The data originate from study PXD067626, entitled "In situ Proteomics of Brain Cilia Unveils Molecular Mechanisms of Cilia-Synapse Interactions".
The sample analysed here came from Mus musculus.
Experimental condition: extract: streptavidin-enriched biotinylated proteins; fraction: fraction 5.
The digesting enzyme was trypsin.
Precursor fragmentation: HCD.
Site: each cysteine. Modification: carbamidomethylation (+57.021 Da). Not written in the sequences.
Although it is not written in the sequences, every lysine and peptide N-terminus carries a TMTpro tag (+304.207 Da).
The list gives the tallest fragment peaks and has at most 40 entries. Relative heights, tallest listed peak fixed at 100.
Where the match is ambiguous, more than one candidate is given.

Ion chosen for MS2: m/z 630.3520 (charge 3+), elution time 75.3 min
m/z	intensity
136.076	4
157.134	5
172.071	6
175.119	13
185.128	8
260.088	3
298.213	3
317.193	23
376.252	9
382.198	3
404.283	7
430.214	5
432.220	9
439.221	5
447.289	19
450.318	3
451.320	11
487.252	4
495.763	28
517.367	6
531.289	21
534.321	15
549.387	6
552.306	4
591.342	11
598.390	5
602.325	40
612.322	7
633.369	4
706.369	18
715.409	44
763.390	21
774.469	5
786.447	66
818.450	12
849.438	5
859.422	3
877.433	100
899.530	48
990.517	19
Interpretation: AASGDGNILALAVDAAR 0.99
Molecular formula: C74[13C]7H138N22[15N]2O27 | Calculated mass: 1888.0339 Da | Matched intensity: 81% | Bond coverage: 15 of 16 | Source protein: Methylmalonyl-CoA mutase, mitochondrial (Mmut, P16332) | Residues: 539-555 | Neutral mass: 1888.034 Da | Specificity: one end was not made by the enzyme
Marked peaks:
mz,ion
175.119,y1
317.193,y3
432.220,y4
531.289,y5
602.325,y6
715.409,y7
786.447,y8
899.530,y9
376.252,b1
447.289,b2
534.321,b3
591.342,b4
706.369,b5
763.390,b6
877.433,b7
990.517,b8
859.422,b7-H2O
849.438,a7
157.134,int. LA-CO
172.071,int. GN
185.128,int. LA
260.088,int. SGD
298.213,int. ILA